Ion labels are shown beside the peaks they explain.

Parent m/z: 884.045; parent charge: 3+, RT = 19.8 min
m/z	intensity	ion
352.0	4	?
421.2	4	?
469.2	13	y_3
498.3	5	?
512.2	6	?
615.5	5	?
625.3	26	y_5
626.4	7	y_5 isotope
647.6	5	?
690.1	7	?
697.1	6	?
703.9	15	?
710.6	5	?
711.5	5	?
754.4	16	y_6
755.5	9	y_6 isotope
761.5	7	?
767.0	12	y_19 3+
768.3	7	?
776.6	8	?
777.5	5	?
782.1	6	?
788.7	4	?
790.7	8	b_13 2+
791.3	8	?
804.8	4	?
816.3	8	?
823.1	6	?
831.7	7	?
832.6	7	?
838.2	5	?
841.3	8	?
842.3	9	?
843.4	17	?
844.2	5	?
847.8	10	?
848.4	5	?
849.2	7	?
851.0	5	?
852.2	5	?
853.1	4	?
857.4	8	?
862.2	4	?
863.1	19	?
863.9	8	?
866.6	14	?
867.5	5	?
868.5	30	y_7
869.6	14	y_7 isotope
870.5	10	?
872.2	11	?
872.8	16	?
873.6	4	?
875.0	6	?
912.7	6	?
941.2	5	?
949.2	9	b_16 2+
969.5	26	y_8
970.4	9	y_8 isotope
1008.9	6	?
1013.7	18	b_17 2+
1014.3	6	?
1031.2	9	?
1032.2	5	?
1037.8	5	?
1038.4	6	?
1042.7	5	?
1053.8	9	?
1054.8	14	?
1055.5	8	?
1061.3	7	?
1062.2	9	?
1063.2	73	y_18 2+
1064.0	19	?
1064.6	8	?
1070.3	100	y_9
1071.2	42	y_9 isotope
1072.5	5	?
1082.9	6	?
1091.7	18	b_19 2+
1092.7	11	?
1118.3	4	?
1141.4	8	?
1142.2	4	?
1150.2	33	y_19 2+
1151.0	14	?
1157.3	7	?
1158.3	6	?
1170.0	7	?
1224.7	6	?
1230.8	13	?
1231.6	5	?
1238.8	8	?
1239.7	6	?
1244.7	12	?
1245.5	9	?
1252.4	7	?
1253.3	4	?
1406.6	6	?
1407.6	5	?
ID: FGFC(+71.04)PM(+15.99)AAHEEIC(+57.02)TTNEGVMYR
Chance of being right: 85%
Modified residues: propionamide on C4, oxidation on M6 and carbamidomethylation on C13
Elemental formula: C113H168N30O36S4
Monoisotopic mass: 2649.1120 Da
Bond coverage: 8 of 21
Protein match: Fibronectin (FN1, P02751)
Position in protein: 458-479
Organism: Homo sapiens
Order not fixed by the main ion series: F1-F3, P5-C13, G18-V19, M20-R22

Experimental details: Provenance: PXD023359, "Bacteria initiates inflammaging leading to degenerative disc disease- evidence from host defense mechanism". This one is from Homo sapiens. Recorded for this sample: clinical group: herniated disc. Cleaved with trypsin. Measured on LTQ Orbitrap Velos (CID). Fragments were measured at unit resolution, so match them within 0.5 m/z.